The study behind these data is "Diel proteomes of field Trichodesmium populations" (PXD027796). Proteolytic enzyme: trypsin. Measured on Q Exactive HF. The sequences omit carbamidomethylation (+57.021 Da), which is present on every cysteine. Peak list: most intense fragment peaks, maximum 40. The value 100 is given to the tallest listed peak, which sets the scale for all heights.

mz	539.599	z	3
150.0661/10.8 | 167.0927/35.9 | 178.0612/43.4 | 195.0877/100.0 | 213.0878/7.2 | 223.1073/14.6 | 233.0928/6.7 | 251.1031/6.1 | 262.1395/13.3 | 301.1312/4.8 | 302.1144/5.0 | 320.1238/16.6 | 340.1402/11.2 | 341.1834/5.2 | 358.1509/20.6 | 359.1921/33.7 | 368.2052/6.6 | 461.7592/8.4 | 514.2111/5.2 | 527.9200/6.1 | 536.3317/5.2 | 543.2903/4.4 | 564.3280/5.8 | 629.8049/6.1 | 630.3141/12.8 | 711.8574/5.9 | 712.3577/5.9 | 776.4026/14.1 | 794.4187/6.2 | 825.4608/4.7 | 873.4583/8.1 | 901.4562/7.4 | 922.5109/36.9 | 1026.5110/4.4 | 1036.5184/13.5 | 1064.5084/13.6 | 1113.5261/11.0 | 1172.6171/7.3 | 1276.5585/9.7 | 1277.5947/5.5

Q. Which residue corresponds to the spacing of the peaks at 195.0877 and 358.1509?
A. Gap 163.0632: tyrosine (Y), residue mass 163.0633.

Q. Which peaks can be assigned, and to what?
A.
mz,ion
262.1395,y2
359.1921,y3
825.4608,y7
922.5109,y8
461.7592,y8++
543.2903,y9++
711.8574,y12++
195.0877,b2
358.1509,b3
629.8049,b11++
341.1834,y3-H2O
340.1402,b3-H2O
167.0927,a2
213.0878,PD internal
223.1073,YS-CO internal
233.0928,YS-H2O internal
251.1031,YS internal
301.1312,HY internal
368.2052,PNR internal
564.3280,PNRPV internal
712.3577,y12++ isotope

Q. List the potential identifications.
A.
- GHYSSYPNRPVPDK (confident, 99%)

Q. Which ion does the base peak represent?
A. The signal at m/z 195.0877 is annotated b2: the first 2 residues (GH), charge 1+.

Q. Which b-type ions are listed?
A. b2, b3 and b11.